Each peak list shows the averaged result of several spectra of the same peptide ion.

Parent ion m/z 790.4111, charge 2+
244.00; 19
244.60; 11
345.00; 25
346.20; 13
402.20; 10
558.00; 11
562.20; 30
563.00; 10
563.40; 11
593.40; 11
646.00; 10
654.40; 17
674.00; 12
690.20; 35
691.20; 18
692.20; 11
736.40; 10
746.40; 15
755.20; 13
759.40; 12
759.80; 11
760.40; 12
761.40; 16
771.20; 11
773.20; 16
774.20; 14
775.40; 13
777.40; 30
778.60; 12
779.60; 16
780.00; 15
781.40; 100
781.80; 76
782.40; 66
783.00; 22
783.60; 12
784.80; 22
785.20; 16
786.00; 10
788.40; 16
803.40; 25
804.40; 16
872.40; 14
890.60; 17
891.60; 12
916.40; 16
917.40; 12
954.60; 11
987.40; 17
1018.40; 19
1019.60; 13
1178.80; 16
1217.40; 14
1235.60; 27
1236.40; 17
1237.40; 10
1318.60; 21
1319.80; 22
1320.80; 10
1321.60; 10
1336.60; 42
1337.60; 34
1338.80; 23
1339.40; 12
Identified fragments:
244.00,y2
345.00,y3
402.20,y4
562.20,y5
690.20,y6
803.40,y7
916.40,y8
987.40,y9
593.40,b5
777.40,b7
890.60,b8
1018.40,b9
1235.60,b11
1336.60,b12
759.40,b7-H2O
872.40,b8-H2O
1217.40,b11-H2O
1318.60,b12-H2O
781.40,precursor-H2O^2
691.20,y6 13C
778.60,b7 13C
804.40,y7 13C
891.60,b8 13C
917.40,y8 13C
1019.60,b9 13C
1236.40,b11 13C
1337.60,b12 13C
Match: SLTYQALLQC(+57.02)GTPK [confident, 99%]
Molecular formula: C69H114N18O22S
Cleavages seen: 8 of 13

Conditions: Sample from Danio rerio. Peptide fragmentation: CID. Fragments were measured at unit resolution, so match them within 0.5 m/z.